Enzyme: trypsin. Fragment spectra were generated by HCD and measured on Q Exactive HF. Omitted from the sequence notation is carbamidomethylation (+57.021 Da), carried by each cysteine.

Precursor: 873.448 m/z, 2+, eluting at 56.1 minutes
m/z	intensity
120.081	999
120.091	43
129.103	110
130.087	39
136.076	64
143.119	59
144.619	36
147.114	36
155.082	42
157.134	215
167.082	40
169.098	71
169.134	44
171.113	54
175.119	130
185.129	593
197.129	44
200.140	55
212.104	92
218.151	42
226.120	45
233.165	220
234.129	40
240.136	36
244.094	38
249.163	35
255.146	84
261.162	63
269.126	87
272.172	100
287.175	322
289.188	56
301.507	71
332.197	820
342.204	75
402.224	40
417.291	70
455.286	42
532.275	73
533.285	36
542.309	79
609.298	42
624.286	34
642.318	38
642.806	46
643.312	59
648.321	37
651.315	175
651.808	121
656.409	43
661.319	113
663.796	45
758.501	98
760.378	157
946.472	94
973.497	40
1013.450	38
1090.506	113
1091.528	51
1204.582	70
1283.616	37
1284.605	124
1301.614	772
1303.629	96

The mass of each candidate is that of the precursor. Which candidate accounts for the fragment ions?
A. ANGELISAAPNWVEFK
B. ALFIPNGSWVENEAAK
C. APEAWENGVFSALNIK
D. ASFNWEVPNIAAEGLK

Option B, ALFIPNGSWVENEAAK.

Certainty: 0.99
Peak labels: 120.08 = Imm-F, 129.10 = y1-H2O, 130.09 = y1-NH3, 147.11 = y1, 157.13 = a2, 185.13 = b2, 200.14 = y2-H2O, 212.10 = int. PN, 218.15 = y2, 233.17 = int. LF-CO, 244.09 = int. EN, 261.16 = int. LF, 269.13 = int. PNG, 289.19 = y3, 332.20 = b3, 532.28 = y5, 642.81 = y12-NH3 2+, 643.31 = y6-H2O, 651.32 = y12 2+, 661.32 = y6, 760.38 = y7, 946.47 = y8, 1090.51 = y10, 1204.58 = y11, 1283.62 = y12-H2O, 1284.61 = y12-NH3, 1301.61 = y12